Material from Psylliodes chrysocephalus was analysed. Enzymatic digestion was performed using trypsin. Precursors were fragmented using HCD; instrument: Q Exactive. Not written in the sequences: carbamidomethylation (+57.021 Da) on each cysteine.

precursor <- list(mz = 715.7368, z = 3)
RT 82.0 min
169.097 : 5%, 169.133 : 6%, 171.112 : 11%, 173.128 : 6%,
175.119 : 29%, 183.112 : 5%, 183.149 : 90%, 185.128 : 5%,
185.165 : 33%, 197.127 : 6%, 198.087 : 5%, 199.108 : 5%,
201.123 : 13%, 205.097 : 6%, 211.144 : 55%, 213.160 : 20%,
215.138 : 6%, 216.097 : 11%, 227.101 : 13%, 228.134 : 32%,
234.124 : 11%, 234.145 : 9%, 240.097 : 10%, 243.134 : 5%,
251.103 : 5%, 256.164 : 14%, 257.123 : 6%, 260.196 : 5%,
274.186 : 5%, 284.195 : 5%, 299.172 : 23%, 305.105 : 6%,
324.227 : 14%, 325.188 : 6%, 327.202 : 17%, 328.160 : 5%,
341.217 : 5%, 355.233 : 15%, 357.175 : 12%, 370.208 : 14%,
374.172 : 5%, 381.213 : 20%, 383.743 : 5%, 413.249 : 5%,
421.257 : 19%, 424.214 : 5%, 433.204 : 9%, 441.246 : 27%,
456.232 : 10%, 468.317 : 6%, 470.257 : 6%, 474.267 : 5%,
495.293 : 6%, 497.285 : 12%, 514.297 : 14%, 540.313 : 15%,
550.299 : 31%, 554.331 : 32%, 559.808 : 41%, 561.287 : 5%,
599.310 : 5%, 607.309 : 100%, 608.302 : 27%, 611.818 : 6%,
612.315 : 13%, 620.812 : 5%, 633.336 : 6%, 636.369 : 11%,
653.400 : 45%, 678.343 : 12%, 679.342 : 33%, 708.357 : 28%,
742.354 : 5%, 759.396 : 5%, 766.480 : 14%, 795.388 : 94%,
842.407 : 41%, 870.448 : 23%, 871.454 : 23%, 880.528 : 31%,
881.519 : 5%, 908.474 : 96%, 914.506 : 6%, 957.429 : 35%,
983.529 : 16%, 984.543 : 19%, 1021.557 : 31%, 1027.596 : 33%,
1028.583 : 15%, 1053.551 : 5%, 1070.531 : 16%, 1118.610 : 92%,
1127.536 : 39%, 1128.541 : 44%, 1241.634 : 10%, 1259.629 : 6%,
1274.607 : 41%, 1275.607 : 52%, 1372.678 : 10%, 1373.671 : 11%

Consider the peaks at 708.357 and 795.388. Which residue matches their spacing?
For a gap of 87.031, the match is serine (S), with residue mass 87.032.

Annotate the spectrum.
234.145,y2
381.213,y3
607.309,y5
708.357,y6
795.388,y7
908.474,y8
1021.557,y9
1118.610,y10
559.808,y10++
633.336,y11++
171.112,b2
299.172,b3
370.208,b4
441.246,b5
554.331,b6
653.400,b7
766.480,b8
880.528,b9
1027.596,b10
424.214,b5-NH3
636.369,b7-NH3
413.249,a5
256.164,int AAL
257.123,int GQA
284.195,int ALV
324.227,int PIL
327.202,int VIN
328.160,int GQAA
355.233,int AALV
374.172,int PEF

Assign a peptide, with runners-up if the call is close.
IGQAALVINFPILSTPEFSK (very strong)

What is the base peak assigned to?
m/z 607.309 is assigned as y5, that is, the last 5 residues (PEFSK), charge 1+.

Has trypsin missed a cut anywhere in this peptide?
It has none.

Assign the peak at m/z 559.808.
That peak, m/z 559.808, is y10++: the last 10 residues (PILSTPEFSK), charge 2+.

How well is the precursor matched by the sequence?
By calculation the m/z is 715.7367, which means an error of +0.2 ppm.